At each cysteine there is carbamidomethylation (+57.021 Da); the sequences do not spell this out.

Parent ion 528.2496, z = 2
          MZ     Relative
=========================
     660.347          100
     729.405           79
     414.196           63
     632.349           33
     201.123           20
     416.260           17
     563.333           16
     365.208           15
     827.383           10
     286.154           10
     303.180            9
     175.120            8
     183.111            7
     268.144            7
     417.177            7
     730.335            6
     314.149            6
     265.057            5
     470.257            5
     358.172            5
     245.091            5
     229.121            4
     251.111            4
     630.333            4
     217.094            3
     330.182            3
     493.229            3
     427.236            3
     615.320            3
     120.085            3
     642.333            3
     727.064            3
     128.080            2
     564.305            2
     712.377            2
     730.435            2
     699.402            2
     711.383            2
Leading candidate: EVPS[Phospho]FIQR
ID confidence: 0.99
Modified residues: phosphorylation on S4; Monoisotopic mass: 1054.4849 Da; Mass error: -0.2 ppm; Bonds covered: 6 of 7; Stretches of unproven order: E1-V2
Labelled peaks:
175.120  y1
201.123  a2
229.121  b2
286.154  y2-NH3
303.180  y2
365.208  y6-H3PO4++
414.196  y6++
416.260  y3
563.333  y4
632.349  y5-H3PO4
729.405  y6-H3PO4
730.335  y5
827.383  y6

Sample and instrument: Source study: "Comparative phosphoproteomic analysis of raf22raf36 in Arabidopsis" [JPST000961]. Species: Arabidopsis thaliana. The protein sample was treated with trypsin for digestion. Note that the instrument was TripleTOF 5600.